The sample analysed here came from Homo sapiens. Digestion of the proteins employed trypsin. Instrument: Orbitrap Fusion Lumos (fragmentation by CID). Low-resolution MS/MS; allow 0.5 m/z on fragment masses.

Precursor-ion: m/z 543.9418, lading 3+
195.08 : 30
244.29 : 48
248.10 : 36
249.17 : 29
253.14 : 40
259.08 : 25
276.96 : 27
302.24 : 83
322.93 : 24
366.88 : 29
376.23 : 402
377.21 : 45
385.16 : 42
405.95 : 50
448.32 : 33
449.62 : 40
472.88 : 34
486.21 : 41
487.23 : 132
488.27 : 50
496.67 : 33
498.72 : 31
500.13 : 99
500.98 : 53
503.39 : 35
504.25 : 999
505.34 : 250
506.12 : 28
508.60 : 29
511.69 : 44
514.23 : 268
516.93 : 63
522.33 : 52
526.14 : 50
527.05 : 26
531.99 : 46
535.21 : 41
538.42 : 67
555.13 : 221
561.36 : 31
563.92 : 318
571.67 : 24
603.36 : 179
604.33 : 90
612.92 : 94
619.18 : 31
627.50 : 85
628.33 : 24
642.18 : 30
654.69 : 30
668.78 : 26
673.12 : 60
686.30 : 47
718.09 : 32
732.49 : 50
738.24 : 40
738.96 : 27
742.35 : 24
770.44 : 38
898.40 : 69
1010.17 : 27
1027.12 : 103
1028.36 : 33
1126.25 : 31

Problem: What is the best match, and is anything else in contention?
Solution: M(ox)EELHNQEVQK(tmt)
ID confidence: 0.99
Close rivals: none

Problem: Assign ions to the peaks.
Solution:
ion	m/z
y2	504.25
y1	376.23
b9 2+	563.92
b8 2+	514.23
y2 13C	505.34
b9-H2O 2+ or b9-NH3 2+	555.13
y3	603.36
y2-NH3	487.23
b8	1027.12
y8 2+	612.92
y3 13C	604.33
b10 2+	627.50
y3 2+	302.24
b7	898.40
y4	732.49
b3	405.95
y2-NH3 13C	488.27
y1 13C	377.21
b7 2+	449.62
b6	770.44
b2	276.96
b2-H2O	259.08

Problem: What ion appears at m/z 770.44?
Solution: Peak at m/z 770.44, assigned b6: the first 6 residues (MEELHN), charge 1+.

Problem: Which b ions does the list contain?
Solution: b2, b3, b6, b7, b8, b9 and b10.

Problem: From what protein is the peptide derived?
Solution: Non-POU domain-containing octamer-binding protein (NONO, Q15233), residues 326 to 336.